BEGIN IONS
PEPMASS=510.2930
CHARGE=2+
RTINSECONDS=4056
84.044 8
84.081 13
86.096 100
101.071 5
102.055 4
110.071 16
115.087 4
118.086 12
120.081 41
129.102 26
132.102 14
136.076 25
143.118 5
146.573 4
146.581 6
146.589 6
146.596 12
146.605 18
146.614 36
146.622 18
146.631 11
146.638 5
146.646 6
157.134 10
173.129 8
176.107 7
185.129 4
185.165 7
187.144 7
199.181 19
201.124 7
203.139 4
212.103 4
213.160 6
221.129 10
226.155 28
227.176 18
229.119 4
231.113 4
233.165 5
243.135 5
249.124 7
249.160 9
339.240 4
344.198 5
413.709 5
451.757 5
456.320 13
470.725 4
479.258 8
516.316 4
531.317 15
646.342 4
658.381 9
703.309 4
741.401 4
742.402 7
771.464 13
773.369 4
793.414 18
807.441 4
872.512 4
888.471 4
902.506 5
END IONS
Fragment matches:
86.10	imm(L/I)
120.08	imm(F)
84.08	imm(K-NH3)
771.46	y7
456.32	y4
118.09	y1
221.13	a2
658.38	y6
249.12	b2
213.16	y2-H2O
344.20	b3-H2O
451.76	b8^2
902.51	b8
339.24	int. PKL
231.11	b2-H2O
872.51	y8
Possible identities:
* FTISDPKLV	very strong
Formula: C48H78N10O14; Monoisotopic mass: 1018.5699 Da; Matched intensity: 35%; From protein: tRNA-splicing endonuclease subunit Sen2 (TSEN2, Q8NCE0); Location: 78-86; Taxon: Homo sapiens; Residues whose order the peaks leave open: S4-D5, P6-L8

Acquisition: Source organism: Homo sapiens. Sample conditions: run type: fraction series; strain: SK-N-MC expressing HLA-A*02:01; material: cells; health: Ewing sarcoma; treatment: interferon gamma; dose: 100 IU/mL; time: 24 h; extract: HLA class I peptides (bb7.2 immunoprecipitation); fraction: 1. Which protease was used? None; the peptides were measured undigested. The spectra come from Orbitrap Fusion, and fragmentation was by HCD.